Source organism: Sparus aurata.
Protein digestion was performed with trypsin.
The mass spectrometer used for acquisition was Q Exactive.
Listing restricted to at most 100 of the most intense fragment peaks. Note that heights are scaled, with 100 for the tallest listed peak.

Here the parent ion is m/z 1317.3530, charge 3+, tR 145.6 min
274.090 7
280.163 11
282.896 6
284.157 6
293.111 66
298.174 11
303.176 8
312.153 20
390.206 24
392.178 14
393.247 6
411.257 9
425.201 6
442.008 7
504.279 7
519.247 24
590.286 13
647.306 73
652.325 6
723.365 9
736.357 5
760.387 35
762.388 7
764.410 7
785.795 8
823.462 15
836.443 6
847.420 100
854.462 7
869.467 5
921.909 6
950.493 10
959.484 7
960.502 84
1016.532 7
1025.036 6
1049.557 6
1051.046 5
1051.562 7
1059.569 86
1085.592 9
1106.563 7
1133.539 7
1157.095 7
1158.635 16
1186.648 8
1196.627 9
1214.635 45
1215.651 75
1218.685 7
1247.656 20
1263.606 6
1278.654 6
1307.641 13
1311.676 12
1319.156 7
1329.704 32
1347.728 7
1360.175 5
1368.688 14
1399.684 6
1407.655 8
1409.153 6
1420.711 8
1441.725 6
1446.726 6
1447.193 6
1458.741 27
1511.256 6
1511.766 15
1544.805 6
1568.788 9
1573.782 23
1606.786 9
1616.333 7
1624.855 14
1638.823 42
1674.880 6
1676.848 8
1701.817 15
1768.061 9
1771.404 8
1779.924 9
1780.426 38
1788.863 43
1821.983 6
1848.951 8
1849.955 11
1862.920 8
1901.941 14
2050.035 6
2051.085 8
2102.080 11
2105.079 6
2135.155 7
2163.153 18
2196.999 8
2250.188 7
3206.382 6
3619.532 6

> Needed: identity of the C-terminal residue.
R, that is, arginine.

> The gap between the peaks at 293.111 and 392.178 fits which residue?
gap=99.067; residue=valine (V); residue mass=99.068

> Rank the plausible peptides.
YEVPDVLIREPPTEPLSLLSQDENGVVLSLGAESQR, secure, 99%

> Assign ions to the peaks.
y2 (303.18), y3 (390.21), y4 (519.25), y5 (590.29), y6 (647.31), y7 (760.39), y8 (847.42), y9 (960.50), y10 (1059.57), y11 (1158.64), y12 (1215.65), y13 (1329.70), y14 (1458.74), y15 (1573.78), y16 (1701.82), y17 (1788.86), y18 (1901.94), y20 (2102.08), y26^2 (1368.69), y28^2 (1511.26), y33^2 (1779.92), b2 (293.11), b3 (392.18), b9 (1085.59), b10 (1214.64), b11 (1311.68), b14 (1638.82), b16 (1848.95), b18^2 (1025.04), y14-17 (1441.73), y26-17^2 (1360.18), y33-17^2 (1771.40), b10-18 (1196.63), b17-18^2 (959.48), b18-17^2 (1016.53), PLS-18 internal (280.16), PLS internal (298.17), VPD internal (312.15), PLSL internal (411.26), EPPT internal (425.20), y28^2+i (1511.77), b16+i (1849.96)
Likely also present: VAGVLFDAADANAIEEVNLAYENVK, charge 2, m/z 1318.17; its peaks: y5 (652.33), y6 (723.37), y7 (836.44), y9 (1049.56), y11 (1307.64), y12 (1420.71)